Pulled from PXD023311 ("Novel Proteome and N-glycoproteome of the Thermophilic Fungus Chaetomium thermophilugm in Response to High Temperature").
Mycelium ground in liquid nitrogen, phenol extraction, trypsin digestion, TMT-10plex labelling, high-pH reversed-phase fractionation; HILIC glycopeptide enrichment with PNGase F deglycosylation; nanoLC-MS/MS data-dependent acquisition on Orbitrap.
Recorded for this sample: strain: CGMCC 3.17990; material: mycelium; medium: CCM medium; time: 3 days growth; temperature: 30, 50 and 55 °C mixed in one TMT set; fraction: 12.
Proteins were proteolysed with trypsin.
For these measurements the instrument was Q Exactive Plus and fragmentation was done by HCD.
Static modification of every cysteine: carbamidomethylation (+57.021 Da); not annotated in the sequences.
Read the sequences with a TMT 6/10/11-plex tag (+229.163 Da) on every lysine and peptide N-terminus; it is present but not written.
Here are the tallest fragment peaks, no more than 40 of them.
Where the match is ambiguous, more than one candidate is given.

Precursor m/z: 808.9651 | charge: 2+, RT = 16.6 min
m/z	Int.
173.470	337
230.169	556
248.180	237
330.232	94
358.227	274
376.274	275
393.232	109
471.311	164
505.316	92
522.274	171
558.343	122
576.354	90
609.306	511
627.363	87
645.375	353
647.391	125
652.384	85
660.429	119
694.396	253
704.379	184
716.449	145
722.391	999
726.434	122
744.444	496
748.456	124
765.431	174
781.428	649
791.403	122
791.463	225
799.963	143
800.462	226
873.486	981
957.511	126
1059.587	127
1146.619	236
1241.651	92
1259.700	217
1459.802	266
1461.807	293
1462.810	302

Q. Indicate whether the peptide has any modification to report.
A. None.

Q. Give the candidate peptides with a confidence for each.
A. QLSSVPEAAEK
Reliability: 0.99

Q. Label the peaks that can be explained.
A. y(6) (873.486); cleaved tag (230.169); b(5) (744.444); b(4) (645.375); y(1) (376.274); b(1) (358.227); y(9) (1146.619); precursor-H2O(2+) iso1 (800.462); y(10) (1259.700); b(2) (471.311); a(5) (716.449); precursor-H2O(2+) (799.963); y(8) (1059.587); y(4) (647.391); b(5)-H2O (726.434); b(3) (558.343); a(1) (330.232); y(2) (505.316); b(10) (1241.651); y(3) (576.354); b(4)-H2O (627.363)

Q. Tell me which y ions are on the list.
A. y1, y2, y3, y4, y6, y8, y9 and y10.

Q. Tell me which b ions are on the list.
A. b1, b2, b3, b4, b5 and b10.

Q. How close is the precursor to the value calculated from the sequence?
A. Referenced to the computed m/z of 808.9666, the error is -1.9 ppm.

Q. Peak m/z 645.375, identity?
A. m/z 645.375 is assigned as b(4), that is, the first 4 residues (QLSS), charge 1+.